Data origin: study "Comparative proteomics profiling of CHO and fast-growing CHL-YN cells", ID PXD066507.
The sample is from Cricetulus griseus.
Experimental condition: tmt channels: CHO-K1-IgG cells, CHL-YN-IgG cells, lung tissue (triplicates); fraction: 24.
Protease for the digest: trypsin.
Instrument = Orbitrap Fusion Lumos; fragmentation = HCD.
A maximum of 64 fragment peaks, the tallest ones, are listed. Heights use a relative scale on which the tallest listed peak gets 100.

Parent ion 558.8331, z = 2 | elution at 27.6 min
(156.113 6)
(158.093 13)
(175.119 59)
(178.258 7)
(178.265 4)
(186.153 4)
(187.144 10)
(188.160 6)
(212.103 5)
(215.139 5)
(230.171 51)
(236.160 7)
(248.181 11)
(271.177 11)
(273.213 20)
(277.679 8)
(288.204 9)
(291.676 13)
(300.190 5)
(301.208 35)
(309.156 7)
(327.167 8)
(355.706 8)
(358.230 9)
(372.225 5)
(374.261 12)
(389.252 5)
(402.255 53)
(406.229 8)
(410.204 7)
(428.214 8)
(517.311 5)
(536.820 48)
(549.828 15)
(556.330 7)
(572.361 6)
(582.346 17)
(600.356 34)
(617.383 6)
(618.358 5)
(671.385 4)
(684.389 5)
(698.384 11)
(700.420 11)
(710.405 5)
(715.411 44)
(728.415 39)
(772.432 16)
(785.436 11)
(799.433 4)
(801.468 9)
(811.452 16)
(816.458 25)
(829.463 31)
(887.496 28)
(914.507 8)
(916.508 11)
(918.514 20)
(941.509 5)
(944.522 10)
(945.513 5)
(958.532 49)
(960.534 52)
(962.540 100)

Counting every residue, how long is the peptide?
It has 8 residues.

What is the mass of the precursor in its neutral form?
First m/z − 1.00728, then × 2: 1115.652 Da.

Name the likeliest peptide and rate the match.
* [TMT6plex]-ATPTQTLR, 99%

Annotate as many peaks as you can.
y1 +R (175.119); y2 +L (288.204); y3 +T (389.252); y4 +Q (517.311); y5 +T (618.358); y6 +P (715.411); y7 +T (816.458); b1 +[TMT6plex]-A (301.208); b2 +T (402.255); b4 +PT (600.356); b5 +Q (728.415); b6 +T (829.463); y1-NH3 (158.093); y2-NH3 (271.177); y3-NH3 (372.225); y6-NH3 (698.384); y7-NH3 (799.433); b4-H2O (582.346); b5-H2O (710.405); b6-H2O (811.452); a1 (273.213); a2 (374.261); a4 (572.361); a5 (700.420); a6 (801.468); precursor-H2O++ (549.828); internal TL-CO (187.144); internal TL (215.139); internal PTQ-H2O (309.156); internal PTQ (327.167); internal TPTQ (428.214); intact tag (230.171)

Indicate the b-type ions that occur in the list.
b1, b2, b4, b5 and b6.

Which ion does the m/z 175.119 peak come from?
m/z 175.119 = y1; the last residue (R), charge 1+.

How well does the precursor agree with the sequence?
The m/z calculates to 558.8324, so the error is +1.3 ppm.

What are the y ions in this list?
y1, y2, y3, y4, y5, y6 and y7.